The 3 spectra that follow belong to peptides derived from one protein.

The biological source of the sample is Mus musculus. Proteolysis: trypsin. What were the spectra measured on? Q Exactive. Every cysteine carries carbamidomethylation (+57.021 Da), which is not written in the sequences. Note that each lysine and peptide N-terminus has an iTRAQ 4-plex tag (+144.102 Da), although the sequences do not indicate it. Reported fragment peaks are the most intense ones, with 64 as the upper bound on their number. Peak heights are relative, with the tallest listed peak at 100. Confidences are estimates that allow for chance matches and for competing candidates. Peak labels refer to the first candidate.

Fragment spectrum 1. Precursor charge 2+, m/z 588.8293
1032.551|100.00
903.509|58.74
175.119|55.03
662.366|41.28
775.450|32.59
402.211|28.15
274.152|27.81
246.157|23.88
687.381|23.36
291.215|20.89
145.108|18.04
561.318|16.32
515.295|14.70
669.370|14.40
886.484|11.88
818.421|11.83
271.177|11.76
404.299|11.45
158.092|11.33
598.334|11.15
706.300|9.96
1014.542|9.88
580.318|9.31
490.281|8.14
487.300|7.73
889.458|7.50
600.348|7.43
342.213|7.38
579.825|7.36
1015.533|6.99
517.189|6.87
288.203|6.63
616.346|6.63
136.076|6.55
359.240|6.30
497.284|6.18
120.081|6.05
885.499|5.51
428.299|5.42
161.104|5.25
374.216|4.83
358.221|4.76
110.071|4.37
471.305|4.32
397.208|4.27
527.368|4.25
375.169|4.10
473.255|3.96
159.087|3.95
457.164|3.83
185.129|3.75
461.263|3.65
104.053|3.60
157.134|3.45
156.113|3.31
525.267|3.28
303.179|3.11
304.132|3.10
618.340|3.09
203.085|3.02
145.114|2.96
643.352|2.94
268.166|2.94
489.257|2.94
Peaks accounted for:
imm M: 104.053
tag ion: 145.108
int AL-CO: 157.134
y1-NH3: 158.092
y1: 175.119
int AL: 185.129
int AM: 203.085
a1: 246.157
y2-NH3: 271.177
b1: 274.152
y2: 288.203
int TAM: 304.132
y3-NH3: 342.213
y3: 359.240
a2: 374.216
int TAMA: 375.169
b2: 402.211
y4-NH3: 473.255
a3: 487.300
y4: 490.281
b3-H2O: 497.284
b3: 515.295
y5: 561.318
precursor-H2O++: 579.825
precursor-NH3++: 580.318
b4-H2O: 598.334
b4: 616.346
y6: 662.366
b5-H2O: 669.370
b5: 687.381
y7: 775.450
b6: 818.421
y8-H2O: 885.499
y8-NH3: 886.484
b7: 889.458
y8: 903.509
Candidate: EQLTAMALR
Probability: 99%

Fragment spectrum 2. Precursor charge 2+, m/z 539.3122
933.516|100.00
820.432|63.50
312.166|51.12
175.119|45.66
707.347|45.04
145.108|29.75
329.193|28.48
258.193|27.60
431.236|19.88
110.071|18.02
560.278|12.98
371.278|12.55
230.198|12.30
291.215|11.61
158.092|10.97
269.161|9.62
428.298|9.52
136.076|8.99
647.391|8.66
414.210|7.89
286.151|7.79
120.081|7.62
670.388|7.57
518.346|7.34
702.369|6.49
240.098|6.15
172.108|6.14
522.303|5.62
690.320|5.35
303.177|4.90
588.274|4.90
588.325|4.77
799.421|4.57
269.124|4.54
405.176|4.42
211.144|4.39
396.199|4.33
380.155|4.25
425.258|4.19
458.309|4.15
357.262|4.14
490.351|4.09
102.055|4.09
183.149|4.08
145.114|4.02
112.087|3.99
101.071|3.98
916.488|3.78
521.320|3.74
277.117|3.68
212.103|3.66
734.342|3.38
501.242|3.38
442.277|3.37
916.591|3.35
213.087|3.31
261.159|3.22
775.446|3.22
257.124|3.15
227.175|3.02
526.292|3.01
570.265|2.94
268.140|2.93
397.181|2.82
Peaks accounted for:
imm Q: 101.071
imm E: 102.055
imm R-NH3: 112.087
imm F: 120.081
tag ion: 145.108
y1-NH3: 158.092
y1: 175.119
a1: 230.198
int QQ: 257.124
b1: 258.193
int IF: 261.159
int FE: 277.117
y2-NH3: 286.151
y2: 303.177
b2: 371.278
int FEQ: 405.176
y3-NH3: 414.210
y3: 431.236
a3: 490.351
b3: 518.346
y4: 560.278
b4: 647.391
y5-NH3: 690.320
y5: 707.347
b5: 775.446
y6: 820.432
Candidate: LIFEQQR
Probability: 99%

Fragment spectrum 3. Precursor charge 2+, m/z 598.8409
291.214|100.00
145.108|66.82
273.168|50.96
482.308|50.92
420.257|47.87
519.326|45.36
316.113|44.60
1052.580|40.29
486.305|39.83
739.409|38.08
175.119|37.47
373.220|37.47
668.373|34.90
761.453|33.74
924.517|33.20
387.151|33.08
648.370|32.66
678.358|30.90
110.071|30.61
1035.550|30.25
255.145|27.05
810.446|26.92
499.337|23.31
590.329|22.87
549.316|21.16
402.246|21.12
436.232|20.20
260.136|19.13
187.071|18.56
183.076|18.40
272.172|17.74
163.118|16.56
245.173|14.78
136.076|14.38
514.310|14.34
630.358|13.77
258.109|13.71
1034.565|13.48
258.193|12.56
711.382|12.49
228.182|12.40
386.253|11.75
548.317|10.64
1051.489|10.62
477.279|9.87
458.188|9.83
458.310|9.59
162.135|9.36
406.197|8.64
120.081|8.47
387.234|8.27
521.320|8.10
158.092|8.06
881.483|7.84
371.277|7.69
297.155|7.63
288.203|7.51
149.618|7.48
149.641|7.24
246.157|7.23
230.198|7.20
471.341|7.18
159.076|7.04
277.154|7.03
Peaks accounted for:
imm Y: 136.076
tag ion: 145.108
a1: 245.173
b1: 273.168
y1: 291.214
y2-H2O: 402.246
int YLE: 406.197
y2: 420.257
b2: 436.232
y3: 519.326
a3: 521.320
b3: 549.316
precursor-NH3++: 590.329
y4-H2O: 630.358
y4: 648.370
b4: 678.358
y5: 761.453
y6: 924.517
Candidate: QYLEVEK
Probability: 99%

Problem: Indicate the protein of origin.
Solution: Cell cycle progression protein 1 (Ccpg1, Q640L3).

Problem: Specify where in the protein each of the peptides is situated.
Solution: QYLEVEK (355-361), EQLTAMALR (388-396), LIFEQQR (437-443).

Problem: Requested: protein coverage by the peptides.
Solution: Coverage: 23 of 753 residues, 3%.